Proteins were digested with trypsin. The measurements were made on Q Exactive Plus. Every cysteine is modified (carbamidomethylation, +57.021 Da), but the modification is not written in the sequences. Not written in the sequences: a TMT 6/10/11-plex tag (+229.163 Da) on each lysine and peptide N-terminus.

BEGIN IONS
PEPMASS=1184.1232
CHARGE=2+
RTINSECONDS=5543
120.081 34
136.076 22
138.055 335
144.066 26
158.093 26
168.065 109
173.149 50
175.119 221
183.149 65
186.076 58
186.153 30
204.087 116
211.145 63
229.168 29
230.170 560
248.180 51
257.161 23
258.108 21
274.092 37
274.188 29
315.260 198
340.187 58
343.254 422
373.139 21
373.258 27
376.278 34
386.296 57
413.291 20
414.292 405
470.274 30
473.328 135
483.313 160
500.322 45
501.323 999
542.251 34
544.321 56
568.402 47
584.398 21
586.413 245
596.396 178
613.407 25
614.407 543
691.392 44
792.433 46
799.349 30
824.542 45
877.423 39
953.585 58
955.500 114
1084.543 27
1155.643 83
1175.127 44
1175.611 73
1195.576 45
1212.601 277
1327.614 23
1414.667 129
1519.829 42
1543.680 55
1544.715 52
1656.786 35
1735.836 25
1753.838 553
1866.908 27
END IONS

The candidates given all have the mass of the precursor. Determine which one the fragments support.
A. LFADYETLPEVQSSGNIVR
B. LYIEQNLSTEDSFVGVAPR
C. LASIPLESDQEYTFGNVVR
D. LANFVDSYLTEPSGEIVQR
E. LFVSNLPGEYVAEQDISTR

Candidate C. b and y ions matched to peaks: 5 for A, 2 for B, 21 for C, 3 for D and 3 for E.

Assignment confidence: 99%
Peak annotations:
120.081  Imm-F
136.076  Imm-Y
158.093  y_1-NH3
175.119  y_1
183.149  IP-CO internal
211.145  IP internal
230.170  whole tag
257.161  y_2-NH3
258.108  QE internal
274.188  y_2
315.260  a_1
340.187  PLE internal
343.254  b_1
373.258  y_3
386.296  a_2
414.292  b_2
470.274  y_4-NH3
473.328  a_3
483.313  b_3-H2O
501.323  b_3
544.321  y_5
586.413  a_4
596.396  b_4-H2O
614.407  b_4
691.392  y_6
792.433  y_7
824.542  b_6
877.423  y_15++
953.585  b_7
955.500  y_8
1084.543  y_9
1155.643  b_9
1175.127  precursor-H2O++
1175.611  precursor-NH3++
1195.576  y_10-NH3
1212.601  y_10
1414.667  y_12
1656.786  y_14
1735.836  y_15-H2O
1753.838  y_15
1866.908  y_16